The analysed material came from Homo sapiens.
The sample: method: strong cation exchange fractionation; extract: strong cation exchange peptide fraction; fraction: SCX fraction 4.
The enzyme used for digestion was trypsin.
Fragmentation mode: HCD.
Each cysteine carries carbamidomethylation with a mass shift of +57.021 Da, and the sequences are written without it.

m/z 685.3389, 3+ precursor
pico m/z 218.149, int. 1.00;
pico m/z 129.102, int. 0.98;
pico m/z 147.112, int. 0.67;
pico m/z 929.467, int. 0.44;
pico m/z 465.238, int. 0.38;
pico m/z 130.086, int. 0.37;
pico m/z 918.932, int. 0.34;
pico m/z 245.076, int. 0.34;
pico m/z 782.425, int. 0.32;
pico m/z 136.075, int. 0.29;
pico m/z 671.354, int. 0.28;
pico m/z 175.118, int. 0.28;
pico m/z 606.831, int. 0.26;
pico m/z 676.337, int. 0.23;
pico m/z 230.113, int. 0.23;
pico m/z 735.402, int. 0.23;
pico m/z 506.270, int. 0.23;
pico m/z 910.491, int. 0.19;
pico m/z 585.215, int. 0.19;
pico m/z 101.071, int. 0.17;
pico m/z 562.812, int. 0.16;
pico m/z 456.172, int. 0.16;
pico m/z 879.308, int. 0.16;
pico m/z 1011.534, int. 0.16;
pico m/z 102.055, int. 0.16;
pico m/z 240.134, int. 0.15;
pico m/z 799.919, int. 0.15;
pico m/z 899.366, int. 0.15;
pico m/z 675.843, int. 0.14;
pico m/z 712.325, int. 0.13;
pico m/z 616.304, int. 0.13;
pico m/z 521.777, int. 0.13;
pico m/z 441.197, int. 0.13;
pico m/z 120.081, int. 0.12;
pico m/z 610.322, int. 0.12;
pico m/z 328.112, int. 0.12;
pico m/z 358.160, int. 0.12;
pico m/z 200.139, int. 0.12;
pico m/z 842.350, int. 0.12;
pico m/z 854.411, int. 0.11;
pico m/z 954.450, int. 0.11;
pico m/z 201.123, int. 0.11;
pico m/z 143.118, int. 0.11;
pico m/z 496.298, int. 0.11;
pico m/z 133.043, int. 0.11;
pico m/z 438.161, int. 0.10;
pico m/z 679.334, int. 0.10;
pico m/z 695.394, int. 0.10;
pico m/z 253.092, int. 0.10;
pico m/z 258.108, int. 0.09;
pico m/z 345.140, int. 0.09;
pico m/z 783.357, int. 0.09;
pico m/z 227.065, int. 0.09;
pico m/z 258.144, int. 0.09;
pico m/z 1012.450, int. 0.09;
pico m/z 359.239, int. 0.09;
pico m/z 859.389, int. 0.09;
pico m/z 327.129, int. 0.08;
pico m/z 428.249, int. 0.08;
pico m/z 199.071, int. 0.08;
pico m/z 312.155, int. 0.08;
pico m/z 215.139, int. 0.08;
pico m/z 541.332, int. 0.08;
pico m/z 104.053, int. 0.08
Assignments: imm(Q) (101.071) | imm(E) (102.055) | y1-H2O (129.102) | y1-NH3 (130.086) | y1 (147.112) | a2 (199.071) | y2-H2O (200.139) | y2-NH3 (201.123) | y2 (218.149) | b2 (227.065) | internal TQ (230.113) | internal EK-H2O (240.134) | internal QE (258.108) | internal EK (258.144) | internal DTQ-H2O (327.129) | b3 (328.112) | internal DTQ (345.140) | internal KEGI (428.249) | b4-H2O (438.161) | b4 (456.172) | y8^2 (465.238) | y9^2 (521.777) | b5 (585.215) | y11^2 (606.831) | y12^2 (671.354) | parent-H2O^3 (679.334) | internal PERAEE (712.325) | y13^2 (735.402) | y14^2 (799.919) | b7 (842.350) | b15^2 (854.411) | b8 (899.366) | b16^2 (918.932) | y8 (929.467) | b17^2 (954.450) | b9 (1012.450)
Call: [-17.0265]-QDTQEKEGILPERAEEAK
P(correct): 0.99
Modifications: cyclisation to pyroglutamate on the N-terminus
Chemical formula: C86H140N24O34
Precursor mass error: -0.7 ppm
Share of listed intensity explained: 66%
Backbone bonds with an ion: 12 of 17
Protein match: Alpha-endosulfine (ENSA, O43768)
Protein's organism: Homo sapiens